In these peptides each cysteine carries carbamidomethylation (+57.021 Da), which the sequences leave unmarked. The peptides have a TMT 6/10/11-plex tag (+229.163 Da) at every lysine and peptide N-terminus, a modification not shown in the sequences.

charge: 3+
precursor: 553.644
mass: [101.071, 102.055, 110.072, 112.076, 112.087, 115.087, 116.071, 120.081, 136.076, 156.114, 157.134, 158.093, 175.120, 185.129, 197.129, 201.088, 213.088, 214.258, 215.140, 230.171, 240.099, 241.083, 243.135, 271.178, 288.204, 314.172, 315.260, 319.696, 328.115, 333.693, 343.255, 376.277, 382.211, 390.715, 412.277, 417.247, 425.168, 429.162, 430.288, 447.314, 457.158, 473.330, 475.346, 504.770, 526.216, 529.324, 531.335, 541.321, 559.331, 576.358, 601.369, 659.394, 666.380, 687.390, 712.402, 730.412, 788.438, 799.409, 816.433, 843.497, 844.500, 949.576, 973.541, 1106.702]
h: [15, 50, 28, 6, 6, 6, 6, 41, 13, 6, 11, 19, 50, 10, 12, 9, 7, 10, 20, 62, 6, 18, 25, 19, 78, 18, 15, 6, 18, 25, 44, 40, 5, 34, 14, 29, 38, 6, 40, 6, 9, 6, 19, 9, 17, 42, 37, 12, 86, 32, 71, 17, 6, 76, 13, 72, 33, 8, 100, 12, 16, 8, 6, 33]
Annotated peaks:
m/z 175.12: y1+
m/z 288.20: y2+
m/z 417.25: y3+
m/z 601.37: y5+
m/z 730.41: y6+
m/z 843.50: y7+
m/z 343.26: b1+
m/z 430.29: b2+
m/z 559.33: b3+
m/z 687.39: b4+
m/z 816.43: b5+
m/z 158.09: y1-NH3+
m/z 271.18: y2-NH3+
m/z 712.40: y6-H2O+
m/z 412.28: b2-H2O+
m/z 541.32: b3-H2O+
m/z 799.41: b5-NH3+
m/z 315.26: a1+
m/z 531.34: a3+
m/z 659.39: a4+
m/z 788.44: a5+
m/z 157.13: AL-CO internal
m/z 185.13: AL internal
m/z 201.09: EA internal
m/z 215.14: EL-CO internal
m/z 243.14: EL internal
m/z 314.17: LEA internal
m/z 101.07: Q immonium
m/z 102.06: E immonium
m/z 112.09: R-NH3 immonium
m/z 230.17: whole tag
Potential peptides:
1) LSEQELEALELR	99%
Modifications: only the fixed ones; Monoisotopic mass: 1657.9090 Da; Cleavages seen: 10 of 11; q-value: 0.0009; Source protein: RNA-binding protein 5 (RBM5, P52756); Species: Homo sapiens; Order not shown by the fragments: A8-L9

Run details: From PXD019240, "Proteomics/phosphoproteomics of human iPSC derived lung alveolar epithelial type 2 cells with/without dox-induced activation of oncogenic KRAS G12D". The sample analysed here came from Homo sapiens. Experimental condition: strain: iPSC line with NKX2-1 GFP and SFTPC tdTomato reporters; material: iPSC-derived alveolar epithelial type 2 cells; genotype: doxycycline-inducible KRAS G12D in AAVS1; extract: whole proteome; tmt mix: doxycycline vs vehicle. The digestion used trypsin. Instrument for these spectra: Q Exactive HF-X. Charge deconvolution was applied to those fragments whose charge was readable.